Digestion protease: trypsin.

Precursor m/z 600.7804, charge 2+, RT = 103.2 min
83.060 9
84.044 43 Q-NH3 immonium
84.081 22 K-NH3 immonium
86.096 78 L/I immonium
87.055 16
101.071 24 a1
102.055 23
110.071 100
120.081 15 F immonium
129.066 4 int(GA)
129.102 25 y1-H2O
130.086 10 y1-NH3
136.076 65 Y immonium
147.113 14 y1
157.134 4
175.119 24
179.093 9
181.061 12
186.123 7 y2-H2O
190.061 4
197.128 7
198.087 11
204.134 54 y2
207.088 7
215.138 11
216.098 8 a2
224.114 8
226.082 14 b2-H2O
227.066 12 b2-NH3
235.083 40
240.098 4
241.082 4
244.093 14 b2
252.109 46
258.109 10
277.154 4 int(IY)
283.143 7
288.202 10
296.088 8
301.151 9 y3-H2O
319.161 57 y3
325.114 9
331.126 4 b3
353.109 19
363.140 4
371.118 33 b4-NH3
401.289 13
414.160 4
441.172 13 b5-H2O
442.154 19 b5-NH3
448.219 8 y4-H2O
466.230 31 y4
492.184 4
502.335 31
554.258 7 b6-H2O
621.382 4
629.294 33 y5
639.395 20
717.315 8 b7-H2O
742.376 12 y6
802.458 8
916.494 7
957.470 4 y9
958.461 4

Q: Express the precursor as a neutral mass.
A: 1199.546 Da. Working: subtract the proton mass 1.00728 from the m/z, then multiply by 2.

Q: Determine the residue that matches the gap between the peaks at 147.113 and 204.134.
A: It works out to 57.021, which fits glycine (G) (residue mass 57.021).

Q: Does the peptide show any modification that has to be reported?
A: Yes, it has deamidation on N9.

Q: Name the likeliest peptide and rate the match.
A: QDSGAIYFN[Deamidated]GK (prob. 99%)